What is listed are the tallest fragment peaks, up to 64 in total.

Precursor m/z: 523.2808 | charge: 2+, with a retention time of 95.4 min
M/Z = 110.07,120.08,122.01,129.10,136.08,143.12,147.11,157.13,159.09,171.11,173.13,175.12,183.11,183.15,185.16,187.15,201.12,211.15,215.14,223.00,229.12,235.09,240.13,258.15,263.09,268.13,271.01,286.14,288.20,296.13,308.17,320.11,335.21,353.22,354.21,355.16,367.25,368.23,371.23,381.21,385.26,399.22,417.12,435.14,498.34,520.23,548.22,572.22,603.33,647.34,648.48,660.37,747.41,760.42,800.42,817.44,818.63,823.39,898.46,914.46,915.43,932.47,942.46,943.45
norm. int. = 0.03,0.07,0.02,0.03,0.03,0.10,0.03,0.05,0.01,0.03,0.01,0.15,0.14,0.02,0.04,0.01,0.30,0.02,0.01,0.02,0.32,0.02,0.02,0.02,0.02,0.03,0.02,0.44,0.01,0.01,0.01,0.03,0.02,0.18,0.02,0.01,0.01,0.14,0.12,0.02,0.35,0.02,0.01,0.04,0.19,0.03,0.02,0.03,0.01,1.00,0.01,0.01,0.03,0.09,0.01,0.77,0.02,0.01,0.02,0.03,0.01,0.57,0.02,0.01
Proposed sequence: LDGLC[+45.9877]IPLR (confidence 99%)
Mods: methylthio (MMTS) blocking on C5
Chemical formula: C45H80N12O12S2
Calculated monoisotopic mass: 1044.5460 Da
Error: +1.0 ppm
Explained intensity: 83%
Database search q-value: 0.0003
Marked peaks: y_1 (175.12), y_2 (288.20), y_3 (385.26), y_4 (498.34), y_5 (647.34), y_6 (760.42), y_7 (817.44), y_8 (932.47), b_2 (229.12), b_3 (286.14), b_4 (399.22), b_5 (548.22), y_3-NH3 (368.23), y_7-NH3 (800.42), y_8-H2O (914.46), b_3-H2O (268.13), b_4-H2O (381.21), a_2 (201.12), a_3 (258.15), a_4 (371.23), a_5 (520.23), GL-CO internal (143.12), GL internal (171.11), IP-CO internal (183.15), IP internal (211.15), LC[+45.9877]-CO internal (235.09), LC[+45.9877] internal (263.09), GLC[+45.9877] internal (320.11), DGLC[+45.9877] internal (435.14)

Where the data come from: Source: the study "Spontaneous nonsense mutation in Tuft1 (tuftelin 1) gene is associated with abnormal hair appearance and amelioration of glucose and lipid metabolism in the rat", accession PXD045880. Sample organism: Rattus norvegicus. Conditions of this sample: strain: BXH6 recombinant inbred; material: liver; genotype: Tuft1 nonsense mutant. Protein cleavage by trypsin. The spectra come from Orbitrap Exploris 480, and fragmentation was by HCD.